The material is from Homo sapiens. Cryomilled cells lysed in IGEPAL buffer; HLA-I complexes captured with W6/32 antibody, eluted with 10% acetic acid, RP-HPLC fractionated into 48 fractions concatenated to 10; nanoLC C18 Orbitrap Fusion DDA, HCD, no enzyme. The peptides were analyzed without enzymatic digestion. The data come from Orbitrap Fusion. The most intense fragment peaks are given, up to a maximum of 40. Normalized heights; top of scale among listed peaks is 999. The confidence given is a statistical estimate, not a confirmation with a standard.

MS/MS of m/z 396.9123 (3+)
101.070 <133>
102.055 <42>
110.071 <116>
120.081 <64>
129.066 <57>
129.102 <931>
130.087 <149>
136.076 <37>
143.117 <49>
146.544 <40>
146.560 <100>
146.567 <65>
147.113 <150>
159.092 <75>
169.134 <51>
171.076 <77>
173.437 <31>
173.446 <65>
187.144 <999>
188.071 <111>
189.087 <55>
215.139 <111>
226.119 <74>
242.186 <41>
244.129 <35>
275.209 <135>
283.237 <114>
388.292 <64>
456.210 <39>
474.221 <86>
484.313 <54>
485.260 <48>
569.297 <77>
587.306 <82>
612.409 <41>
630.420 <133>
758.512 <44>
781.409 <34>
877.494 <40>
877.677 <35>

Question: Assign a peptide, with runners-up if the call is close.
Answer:
  TITDKELLKK, very strong

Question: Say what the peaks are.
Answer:
m/z 147.11: y1
m/z 275.21: y2
m/z 388.29: y3
m/z 630.42: y5
m/z 758.51: y6
m/z 215.14: b2
m/z 129.10: y1-H2O
m/z 130.09: y1-NH3
m/z 612.41: y5-H2O
m/z 187.14: a2
m/z 474.22: int TDKE
m/z 484.31: int KELL
m/z 102.06: E immonium

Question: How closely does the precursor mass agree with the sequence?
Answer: Referenced to the computed m/z of 396.9115, the error is +2.1 ppm.

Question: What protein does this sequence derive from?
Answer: Ankyrin repeat and KH domain-containing protein 1 (ANKHD1, Q8IWZ3), residues 1396 to 1405.

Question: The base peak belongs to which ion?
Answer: The ion a2 accounts for m/z 187.144: the first 2 residues (TI), charge 1+, minus CO.

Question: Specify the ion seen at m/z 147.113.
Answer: m/z 147.113 = y1; the last residue (K), charge 1+.